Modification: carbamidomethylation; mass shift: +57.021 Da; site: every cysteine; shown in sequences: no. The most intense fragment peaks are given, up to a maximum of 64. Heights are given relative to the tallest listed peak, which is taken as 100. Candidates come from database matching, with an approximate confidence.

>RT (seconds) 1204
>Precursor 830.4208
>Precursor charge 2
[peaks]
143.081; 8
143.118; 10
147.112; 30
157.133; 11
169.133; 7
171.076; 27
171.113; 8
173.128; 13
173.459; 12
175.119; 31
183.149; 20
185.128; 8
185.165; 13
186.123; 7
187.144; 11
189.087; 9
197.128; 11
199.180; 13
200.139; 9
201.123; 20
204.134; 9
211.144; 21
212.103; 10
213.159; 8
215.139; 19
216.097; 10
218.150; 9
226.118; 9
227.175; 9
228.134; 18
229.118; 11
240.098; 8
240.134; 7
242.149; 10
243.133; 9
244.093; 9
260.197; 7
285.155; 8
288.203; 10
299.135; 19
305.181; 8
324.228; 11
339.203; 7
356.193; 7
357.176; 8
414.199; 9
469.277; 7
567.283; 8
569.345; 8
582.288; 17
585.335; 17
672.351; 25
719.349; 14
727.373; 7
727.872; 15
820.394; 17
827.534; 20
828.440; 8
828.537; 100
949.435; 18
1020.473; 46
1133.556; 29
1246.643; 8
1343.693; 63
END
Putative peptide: STQPLLAETHGGYSAK
Chance of being right: 99%
Theoretical neutral mass: 1658.8264 Da
Mass error: +0.4 ppm
Matched intensity: 53%
Bonds covered: 12 of 15
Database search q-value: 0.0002
Order not fixed by the main ion series: S1-T2, G11-Y13
Labelled peaks: y1 at 147.11, internal-LA-CO at 157.13, b2-H2O at 171.08, internal-PL-CO at 183.15, internal-LA at 185.13, b2 at 189.09, internal-LL-CO at 199.18, y2-H2O at 200.14, y2-NH3 at 201.12, internal-PL at 211.14, y2 at 218.15, internal-QP at 226.12, internal-LL at 227.18, b3-H2O at 299.14, y3 at 305.18, internal-PLL at 324.23, internal-QPL at 339.20, b4 at 414.20, y11++ at 567.28, y6 at 582.29, y13++ at 672.35, y7 at 719.35, y14-H2O++ at 727.37, y14-NH3++ at 727.87, y8 at 820.39, y9 at 949.44, y10 at 1020.47, y11 at 1133.56, y12 at 1246.64, y13 at 1343.69

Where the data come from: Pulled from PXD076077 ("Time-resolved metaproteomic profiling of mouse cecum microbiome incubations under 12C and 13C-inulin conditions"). The enzyme used for digestion was trypsin. Data were collected with HCD fragmentation on Orbitrap Fusion.